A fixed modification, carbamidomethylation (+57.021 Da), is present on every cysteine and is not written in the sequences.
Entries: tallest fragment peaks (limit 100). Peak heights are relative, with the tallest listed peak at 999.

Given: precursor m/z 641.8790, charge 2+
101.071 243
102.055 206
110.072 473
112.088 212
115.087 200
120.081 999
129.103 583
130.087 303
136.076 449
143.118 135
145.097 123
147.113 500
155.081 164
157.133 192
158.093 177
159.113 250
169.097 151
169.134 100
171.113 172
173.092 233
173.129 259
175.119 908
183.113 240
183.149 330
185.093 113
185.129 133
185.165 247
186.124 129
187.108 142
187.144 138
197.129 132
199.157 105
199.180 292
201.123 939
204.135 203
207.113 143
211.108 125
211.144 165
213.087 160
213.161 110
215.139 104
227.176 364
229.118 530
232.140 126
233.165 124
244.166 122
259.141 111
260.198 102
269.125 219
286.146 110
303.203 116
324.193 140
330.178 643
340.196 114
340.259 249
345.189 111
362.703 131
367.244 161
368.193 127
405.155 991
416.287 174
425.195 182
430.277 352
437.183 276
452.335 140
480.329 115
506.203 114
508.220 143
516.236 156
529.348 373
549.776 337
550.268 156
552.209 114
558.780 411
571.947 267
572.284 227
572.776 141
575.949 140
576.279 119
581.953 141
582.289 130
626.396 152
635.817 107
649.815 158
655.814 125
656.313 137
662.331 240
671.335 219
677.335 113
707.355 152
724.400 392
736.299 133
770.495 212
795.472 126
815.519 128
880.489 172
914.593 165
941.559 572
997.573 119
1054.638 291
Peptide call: EVLGNQLVAAIR - 0.99
PTMs: none | Elemental formula: C56H99N17O17 | Calculated monoisotopic mass: 1281.7405 Da | Error: +2.3 ppm | Intensity explained: 22% | Backbone bonds with an ion: 6 of 11 | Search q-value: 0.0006 | From protein: Midasin (CELE_F55F10.1, L8E6W9) | Neutral mass: 1281.743 Da
Labelled peaks:
m/z 175.119: y1
m/z 430.277: y4
m/z 529.348: y5
m/z 770.495: y7
m/z 941.559: y9
m/z 1054.638: y10
m/z 229.118: b2
m/z 158.093: y1-NH3
m/z 211.108: b2-H2O
m/z 324.193: b3-H2O
m/z 102.055: a1
m/z 201.123: a2
m/z 101.071: imm(Q)
m/z 112.088: imm(R-NH3)

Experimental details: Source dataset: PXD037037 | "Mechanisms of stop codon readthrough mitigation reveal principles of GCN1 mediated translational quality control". The study covers Caenorhabditis elegans and Homo sapiens. The sample was digested using trypsin. Instrument and fragmentation method: Q Exactive HF, HCD.